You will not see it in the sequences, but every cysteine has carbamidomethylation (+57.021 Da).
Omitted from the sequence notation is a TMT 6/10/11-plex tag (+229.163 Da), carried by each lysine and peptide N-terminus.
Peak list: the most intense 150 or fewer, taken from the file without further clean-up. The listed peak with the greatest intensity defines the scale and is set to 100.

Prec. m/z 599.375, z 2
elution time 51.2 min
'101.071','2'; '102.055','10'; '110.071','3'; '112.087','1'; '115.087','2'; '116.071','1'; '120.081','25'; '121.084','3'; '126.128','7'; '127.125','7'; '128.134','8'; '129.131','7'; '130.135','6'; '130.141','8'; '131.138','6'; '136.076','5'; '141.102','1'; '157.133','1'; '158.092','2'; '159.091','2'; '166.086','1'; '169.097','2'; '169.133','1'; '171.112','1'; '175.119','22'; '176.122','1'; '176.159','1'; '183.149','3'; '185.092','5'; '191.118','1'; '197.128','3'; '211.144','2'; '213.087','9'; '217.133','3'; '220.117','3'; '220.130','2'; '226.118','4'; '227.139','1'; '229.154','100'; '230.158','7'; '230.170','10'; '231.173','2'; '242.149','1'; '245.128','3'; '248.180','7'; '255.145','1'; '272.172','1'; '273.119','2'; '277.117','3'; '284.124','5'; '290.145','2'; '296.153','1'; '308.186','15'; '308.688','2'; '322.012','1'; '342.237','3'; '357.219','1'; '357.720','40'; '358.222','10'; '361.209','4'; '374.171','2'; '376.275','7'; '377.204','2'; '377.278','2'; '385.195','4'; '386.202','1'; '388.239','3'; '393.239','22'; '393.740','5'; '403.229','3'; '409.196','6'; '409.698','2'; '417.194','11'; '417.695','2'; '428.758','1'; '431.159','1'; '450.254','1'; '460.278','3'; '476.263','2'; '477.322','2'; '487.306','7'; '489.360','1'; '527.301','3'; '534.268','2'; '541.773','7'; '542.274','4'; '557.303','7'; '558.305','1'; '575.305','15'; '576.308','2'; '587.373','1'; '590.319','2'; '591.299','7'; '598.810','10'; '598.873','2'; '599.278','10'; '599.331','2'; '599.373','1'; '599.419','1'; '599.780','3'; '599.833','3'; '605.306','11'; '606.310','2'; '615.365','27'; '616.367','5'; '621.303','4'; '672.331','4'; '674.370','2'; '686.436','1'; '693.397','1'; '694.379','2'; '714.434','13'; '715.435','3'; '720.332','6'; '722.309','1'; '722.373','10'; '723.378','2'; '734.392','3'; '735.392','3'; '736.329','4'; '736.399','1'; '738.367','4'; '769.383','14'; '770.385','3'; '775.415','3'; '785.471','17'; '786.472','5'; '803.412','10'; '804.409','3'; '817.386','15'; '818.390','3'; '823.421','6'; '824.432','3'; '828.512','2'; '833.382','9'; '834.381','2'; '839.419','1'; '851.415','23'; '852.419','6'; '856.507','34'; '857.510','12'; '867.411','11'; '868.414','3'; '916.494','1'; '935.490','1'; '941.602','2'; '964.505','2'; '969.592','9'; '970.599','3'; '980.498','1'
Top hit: SAVQVAALPL (near certain)
Modifications: only the fixed ones | Monoisotopic mass: 1196.7332 Da | Bond coverage: 7 of 9 | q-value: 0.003 | Peptide ends: one end was not made by the enzyme | Order not shown by the fragments: S1-A2, P9-L10
Interpreted peaks: imm. Q 101.071; tag reporter 126.128; tag reporter 127.125; tag reporter 128.134; tag reporter 129.131; tag reporter 130.135; tag reporter 130.141; tag reporter 131.138; y2-H2O+ 211.144; y2+ 229.154; y2+ 13C 230.158; whole tag 230.170; whole tag 13C 231.173; internal-VAA 242.149; y3+ 342.237; b2+ 388.239; b3+ 487.306; a4+ 587.373; precursor++ 599.373; b4+ 615.365; b4+ 13C 616.367; a5+ 686.436; b5+ 714.434; b5+ 13C 715.435; b6+ 785.471; b6+ 13C 786.472; a7+ 828.512; b7+ 856.507; b7+ 13C 857.510; a8+ 941.602; b8+ 969.592; b8+ 13C 970.599

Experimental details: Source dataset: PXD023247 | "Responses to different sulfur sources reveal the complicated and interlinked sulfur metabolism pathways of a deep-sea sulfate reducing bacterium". Sample: Oceanidesulfovibrio marinus. Proteins were subjected to digestion with trypsin. The measurements used Q Exactive Plus as the mass spectrometer and HCD for fragmentation.